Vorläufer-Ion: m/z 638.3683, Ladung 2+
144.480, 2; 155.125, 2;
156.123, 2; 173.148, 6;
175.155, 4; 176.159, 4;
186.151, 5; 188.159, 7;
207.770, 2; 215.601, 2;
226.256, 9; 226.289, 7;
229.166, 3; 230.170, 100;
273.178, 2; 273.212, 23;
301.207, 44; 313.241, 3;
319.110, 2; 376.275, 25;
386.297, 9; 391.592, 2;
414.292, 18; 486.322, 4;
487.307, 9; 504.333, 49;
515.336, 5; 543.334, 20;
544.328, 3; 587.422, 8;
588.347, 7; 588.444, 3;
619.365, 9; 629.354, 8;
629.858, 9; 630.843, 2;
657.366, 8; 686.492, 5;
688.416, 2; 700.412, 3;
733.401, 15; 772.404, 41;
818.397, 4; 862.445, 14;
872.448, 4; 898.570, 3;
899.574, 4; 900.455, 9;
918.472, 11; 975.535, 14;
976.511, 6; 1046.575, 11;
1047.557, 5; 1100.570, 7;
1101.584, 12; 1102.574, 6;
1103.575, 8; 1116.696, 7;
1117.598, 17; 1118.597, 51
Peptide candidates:
1. [TMT6plex]-ALENDQK[TMT6plex], 99%
PTMs: a TMT 6/10/11-plex tag on the N-terminus and a TMT 6/10/11-plex tag on K7; Elemental formula: C49[13C]8H96N12[15N]2O18; Calculated mass: 1274.7236 Da; Precursor mass error: -1.2 ppm; Intensity explained: 63%; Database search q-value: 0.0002; From protein: Exosome complex component RRP45 (EXOSC9, Q06265); Location: 268-274; Neutral mass: 1274.722 Da; Stretches of unproven order: none
Marked peaks: 376.275 -> y(1); 504.333 -> y(2); 619.365 -> y(3); 733.401 -> y(4); 862.445 -> y(5); 975.535 -> y(6); 301.207 -> b(1); 414.292 -> b(2); 543.334 -> b(3); 657.366 -> b(4); 772.404 -> b(5); 900.455 -> b(6); 486.322 -> y(2)-H2O; 487.307 -> y(2)-NH3; 273.212 -> a(1); 386.297 -> a(2); 515.336 -> a(3); 629.354 -> prec-H2O 2+; 629.858 -> prec-NH3 2+; 230.170 -> intact tag

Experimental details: Origin (species): Homo sapiens. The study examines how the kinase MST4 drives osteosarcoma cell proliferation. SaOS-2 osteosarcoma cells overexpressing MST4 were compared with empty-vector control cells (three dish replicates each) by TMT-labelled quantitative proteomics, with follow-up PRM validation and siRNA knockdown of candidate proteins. Sample conditions: strain: SaOS-2; material: osteosarcoma cells; tmt mix: MST4 overexpression and empty vector control, three replicates each. The peptides result from digestion with trypsin. Recorded with HCD fragmentation (instrument: Orbitrap Fusion).